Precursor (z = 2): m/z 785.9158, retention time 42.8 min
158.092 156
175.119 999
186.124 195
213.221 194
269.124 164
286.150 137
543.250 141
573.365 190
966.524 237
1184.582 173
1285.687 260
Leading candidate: ERGYVYTESVVLR, 0.90
Calculated monoisotopic mass: 1569.8151 Da
Bonds covered: 5 of 12
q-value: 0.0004
Observed mass: 1569.817 Da
Order not shown by the fragments: E1-R2, G3-V5, Y6-E8, V10-L12
Peak labels:
175.119 y1
573.365 y5
966.524 y8
1285.687 y11
286.150 b2
543.250 b9++
158.092 y1-NH3
269.124 b2-NH3

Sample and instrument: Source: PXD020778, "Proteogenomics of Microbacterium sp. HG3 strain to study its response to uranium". The sample comes from Microbacterium sp. Conditions of this sample: strain: HG3. Peptides were produced with trypsin as the protease. The experiment used Q Exactive HF as its mass spectrometer.